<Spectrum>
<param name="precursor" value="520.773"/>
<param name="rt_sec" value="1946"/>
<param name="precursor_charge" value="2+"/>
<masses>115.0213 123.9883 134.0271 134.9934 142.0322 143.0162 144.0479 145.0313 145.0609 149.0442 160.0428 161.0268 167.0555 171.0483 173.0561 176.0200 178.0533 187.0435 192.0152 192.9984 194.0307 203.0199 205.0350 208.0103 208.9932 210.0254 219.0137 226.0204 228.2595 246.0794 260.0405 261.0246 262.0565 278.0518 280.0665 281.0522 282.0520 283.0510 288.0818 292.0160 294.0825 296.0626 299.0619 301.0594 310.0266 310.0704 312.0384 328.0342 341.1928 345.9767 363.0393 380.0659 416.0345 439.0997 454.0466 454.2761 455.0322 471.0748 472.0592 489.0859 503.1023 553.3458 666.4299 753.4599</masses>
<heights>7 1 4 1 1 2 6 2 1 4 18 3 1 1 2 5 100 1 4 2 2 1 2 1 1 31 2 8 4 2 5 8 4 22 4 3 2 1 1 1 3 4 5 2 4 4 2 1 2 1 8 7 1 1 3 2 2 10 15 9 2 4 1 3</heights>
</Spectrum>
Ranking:
1) DGDSLVIH(cam)K | low
Precursor neutral mass: 1039.531 Da
Labelled peaks:
mz,ion
553.3458,y4
753.4599,y6
454.2761,y3
173.0561,b2
341.1928,y2
666.4299,y5
145.0609,a2
288.0818,b3

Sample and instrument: organism=Temnothorax nylanderi. Proteins were subjected to digestion with trypsin. Spectra were acquired by HCD fragmentation; the instrument was Q Exactive HF.